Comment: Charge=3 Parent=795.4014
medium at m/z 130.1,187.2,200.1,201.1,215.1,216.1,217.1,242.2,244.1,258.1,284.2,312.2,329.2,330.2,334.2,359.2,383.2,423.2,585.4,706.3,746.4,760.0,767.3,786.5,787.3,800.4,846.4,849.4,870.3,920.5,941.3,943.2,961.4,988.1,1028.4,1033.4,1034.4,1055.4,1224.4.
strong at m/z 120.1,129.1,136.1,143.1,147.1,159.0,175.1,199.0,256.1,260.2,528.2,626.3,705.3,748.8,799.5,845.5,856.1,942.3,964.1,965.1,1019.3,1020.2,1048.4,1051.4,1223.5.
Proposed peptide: ESLQSELTSSVTASDKFQADLK
ID confidence: 99%
Other contenders: none
Modified residues: none | Monoisotopic mass: 2383.1755 Da | Precursor error: +2.9 ppm | Matched intensity: 41% | Cleavages seen: 13 of 21 | Source protein: Uncharacterized protein (A0A913XQA7) | Protein positions: 164-185 | Taxon: Exaiptasia diaphana | Order taken from the database: E1-S2, S10-V11, T12-A13, S14-D15, K16-D20
Annotation:
964.1	y18++
799.5	y15++
129.1	y1-H2O
120.1	immonium F
856.1	y16++
147.1	y1
1223.5	y11
260.2	y2
199.0	b2-H2O
748.8	y14++
1051.4	y9
705.3	y13++
242.2	y2-H2O
217.1	b2
920.5	y17++
1034.4	y9-NH3 or a10
1033.4	y9-H2O
312.2	b3-H2O
870.3	b8-H2O
1224.4	y11 isotope
849.4	y7
787.3	b7
1028.4	y19++

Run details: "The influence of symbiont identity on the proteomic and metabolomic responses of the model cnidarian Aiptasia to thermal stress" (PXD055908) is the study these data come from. Sample origin: Exaiptasia diaphana. Sample details: material: host tissue fraction (symbionts removed). Enzyme: trypsin. Instrument = Orbitrap Fusion Lumos; fragmentation = HCD. Low-resolution MS/MS; allow 0.5 m/z on fragment masses.